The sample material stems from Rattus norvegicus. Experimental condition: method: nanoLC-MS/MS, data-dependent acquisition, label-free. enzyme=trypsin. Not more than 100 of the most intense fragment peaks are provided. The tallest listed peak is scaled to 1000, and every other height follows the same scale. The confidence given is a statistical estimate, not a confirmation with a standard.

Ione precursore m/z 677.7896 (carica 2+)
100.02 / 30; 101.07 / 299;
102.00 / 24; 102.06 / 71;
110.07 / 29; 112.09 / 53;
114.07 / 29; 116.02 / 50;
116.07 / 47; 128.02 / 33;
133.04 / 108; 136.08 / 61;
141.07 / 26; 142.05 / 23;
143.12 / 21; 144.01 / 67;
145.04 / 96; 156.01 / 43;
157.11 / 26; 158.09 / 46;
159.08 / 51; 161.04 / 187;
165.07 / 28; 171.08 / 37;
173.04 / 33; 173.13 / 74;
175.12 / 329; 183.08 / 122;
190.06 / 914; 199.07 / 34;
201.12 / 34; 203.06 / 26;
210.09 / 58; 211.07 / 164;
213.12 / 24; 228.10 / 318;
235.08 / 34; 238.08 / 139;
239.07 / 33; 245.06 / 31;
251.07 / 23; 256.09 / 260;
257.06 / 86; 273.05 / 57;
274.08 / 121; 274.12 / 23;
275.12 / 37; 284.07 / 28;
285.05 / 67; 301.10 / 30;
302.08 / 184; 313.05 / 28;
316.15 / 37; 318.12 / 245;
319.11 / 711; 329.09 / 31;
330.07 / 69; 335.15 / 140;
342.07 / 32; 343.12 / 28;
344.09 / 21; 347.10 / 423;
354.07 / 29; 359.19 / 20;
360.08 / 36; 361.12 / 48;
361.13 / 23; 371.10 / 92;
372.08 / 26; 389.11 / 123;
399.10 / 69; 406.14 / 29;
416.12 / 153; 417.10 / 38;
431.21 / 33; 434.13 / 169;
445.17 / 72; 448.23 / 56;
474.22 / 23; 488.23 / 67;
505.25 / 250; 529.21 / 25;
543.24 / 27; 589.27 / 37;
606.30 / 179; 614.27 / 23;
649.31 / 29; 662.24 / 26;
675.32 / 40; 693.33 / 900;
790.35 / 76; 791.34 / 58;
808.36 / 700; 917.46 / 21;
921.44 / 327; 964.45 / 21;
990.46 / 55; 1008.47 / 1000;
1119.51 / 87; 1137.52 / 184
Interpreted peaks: 175.12 [y1 +R], 335.15 [y2 +C[Carbamidomethyl]], 448.23 [y3 +L], 505.25 [y4 +G], 606.30 [y5 +T], 693.33 [y6 +S], 808.36 [y7 +D], 921.44 [y8 +L], 1008.47 [y9 +S], 1137.52 [y10 +E], 347.10 [b2 +[Carbamidomethyl]-C[Carbamidomethyl]E], 434.13 [b3 +S], 662.24 [b5 +LD], 157.11 [y1-H2O], 158.09 [y1-NH3], 318.12 [y2-NH3], 431.21 [y3-NH3], 488.23 [y4-NH3], 589.27 [y5-NH3], 675.32 [y6-H2O], 790.35 [y7-H2O], 791.34 [y7-NH3], 990.46 [y9-H2O], 1119.51 [y10-H2O], 329.09 [b2-H2O], 416.12 [b3-H2O], 529.21 [b4-H2O], 190.06 [a1], 319.11 [a2], 406.14 [a3], 141.07 [TG-H2O internal], 159.08 [TG internal], 173.13 [SL-CO internal], 201.12 [SL internal], 274.12 [LC[Carbamidomethyl] internal], 316.15 [SLD internal], 359.19 [STGL internal], 361.13 [DSTG internal], 102.06 [E immonium], 112.09 [R-NH3 immonium], 133.04 [C(cam) immonium]
Peptide: [Carbamidomethyl]-C[Carbamidomethyl]ESLDSTGLC[Carbamidomethyl]R [medium, 75%]